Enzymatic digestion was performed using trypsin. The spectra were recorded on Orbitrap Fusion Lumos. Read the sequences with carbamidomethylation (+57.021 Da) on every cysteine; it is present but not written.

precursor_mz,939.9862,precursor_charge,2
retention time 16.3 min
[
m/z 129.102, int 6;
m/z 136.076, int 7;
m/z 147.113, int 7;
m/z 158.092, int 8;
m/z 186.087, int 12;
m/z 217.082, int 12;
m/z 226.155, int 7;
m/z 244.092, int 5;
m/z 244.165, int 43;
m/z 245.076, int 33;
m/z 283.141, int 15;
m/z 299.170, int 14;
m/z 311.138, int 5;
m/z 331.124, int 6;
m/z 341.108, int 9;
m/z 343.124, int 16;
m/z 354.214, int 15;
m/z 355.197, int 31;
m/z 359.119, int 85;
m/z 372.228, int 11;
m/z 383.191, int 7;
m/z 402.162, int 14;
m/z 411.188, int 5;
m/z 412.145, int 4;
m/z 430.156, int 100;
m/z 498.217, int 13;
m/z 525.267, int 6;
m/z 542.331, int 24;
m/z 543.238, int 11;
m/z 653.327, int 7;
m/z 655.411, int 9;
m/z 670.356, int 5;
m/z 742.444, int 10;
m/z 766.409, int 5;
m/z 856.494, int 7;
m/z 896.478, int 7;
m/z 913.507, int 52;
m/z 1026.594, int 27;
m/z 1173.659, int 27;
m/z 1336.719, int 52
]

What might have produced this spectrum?
DENAIYFLGNSLGLQPK (99%)

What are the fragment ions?
129.102 -> y1-H2O; 136.076 -> immonium Y; 147.113 -> y1; 158.092 -> int(NA-CO); 186.087 -> int(NA); 217.082 -> a2; 226.155 -> y2-H2O; 244.092 -> int(EN); 244.165 -> y2; 245.076 -> b2; 283.141 -> int(YF-CO); 299.170 -> int(NAI); 311.138 -> int(YF); 331.124 -> a3; 341.108 -> b3-H2O; 354.214 -> y3-H2O; 355.197 -> y3-NH3; 359.119 -> b3; 372.228 -> y3; 402.162 -> a4; 412.145 -> b4-H2O; 430.156 -> b4; 542.331 -> y5; 543.238 -> b5; 655.411 -> y6; 742.444 -> y7; 856.494 -> y8; 896.478 -> y9-NH3; 913.507 -> y9; 1026.594 -> y10; 1173.659 -> y11; 1336.719 -> y12

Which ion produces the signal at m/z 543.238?
m/z 543.238 is b5: the first 5 residues (DENAI), charge 1+.